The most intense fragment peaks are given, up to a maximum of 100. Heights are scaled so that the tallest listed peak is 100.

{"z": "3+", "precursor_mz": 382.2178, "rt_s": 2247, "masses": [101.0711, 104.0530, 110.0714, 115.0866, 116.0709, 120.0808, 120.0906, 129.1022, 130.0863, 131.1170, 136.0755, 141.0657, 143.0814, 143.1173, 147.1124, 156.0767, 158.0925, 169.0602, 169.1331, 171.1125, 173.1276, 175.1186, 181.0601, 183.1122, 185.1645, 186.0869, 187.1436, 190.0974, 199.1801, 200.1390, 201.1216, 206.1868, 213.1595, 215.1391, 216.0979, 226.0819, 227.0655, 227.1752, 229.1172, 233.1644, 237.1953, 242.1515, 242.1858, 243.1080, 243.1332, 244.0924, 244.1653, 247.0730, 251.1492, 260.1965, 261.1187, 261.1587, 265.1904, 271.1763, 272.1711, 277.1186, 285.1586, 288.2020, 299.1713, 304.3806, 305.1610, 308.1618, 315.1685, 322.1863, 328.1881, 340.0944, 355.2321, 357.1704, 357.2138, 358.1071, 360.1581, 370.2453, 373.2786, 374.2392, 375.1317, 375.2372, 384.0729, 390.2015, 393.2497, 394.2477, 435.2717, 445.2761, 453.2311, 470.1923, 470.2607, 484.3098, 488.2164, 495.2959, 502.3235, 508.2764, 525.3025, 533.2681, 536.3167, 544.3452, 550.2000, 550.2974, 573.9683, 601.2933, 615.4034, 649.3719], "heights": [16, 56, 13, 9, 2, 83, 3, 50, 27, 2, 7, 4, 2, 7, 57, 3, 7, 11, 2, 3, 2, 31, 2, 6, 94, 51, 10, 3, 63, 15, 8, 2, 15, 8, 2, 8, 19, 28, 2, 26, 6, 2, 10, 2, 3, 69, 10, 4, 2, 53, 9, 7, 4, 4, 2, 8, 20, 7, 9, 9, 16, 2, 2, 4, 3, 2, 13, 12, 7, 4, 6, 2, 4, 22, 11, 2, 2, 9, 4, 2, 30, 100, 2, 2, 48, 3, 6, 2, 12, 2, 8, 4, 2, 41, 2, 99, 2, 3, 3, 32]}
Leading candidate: LIQDMVANLK
ID confidence: 0.99
Also possible: n/a
PTMs: none
Source protein: Uncharacterized protein (PCOR1329_LOCUS77233, A0ABN9XJJ5)
Position in protein: 46-55
Measured neutral mass: 1143.632 Da
Annotated peaks:
- immonium Q, 101.0711
- immonium M, 104.0530
- y1-18, 129.1022
- y1-17, 130.0863
- y1, 147.1124
- a2, 199.1801
- b2, 227.1752
- y2-18, 242.1858
- y2, 260.1965
- internal ANL, 299.1713
- b3, 355.2321
- y3-17, 357.2138
- y3, 374.2392
- internal QDM, 375.1317
- y4, 445.2761
- b4-17, 453.2311
- b4, 470.2607
- internal IQDM, 488.2164
- y5, 544.3452

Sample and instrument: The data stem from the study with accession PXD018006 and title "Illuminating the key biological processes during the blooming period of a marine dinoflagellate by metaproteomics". The sample was taken from Prorocentrum donghaiense. The sample: material: cells (field phytoplankton); setting: coastal sea, dinoflagellate bloom area; extract: tryptic peptides, high-pH reversed-phase fraction. The peptides come from proteins digested with trypsin. Acquisition details: instrument Q Exactive HF, fragmentation HCD.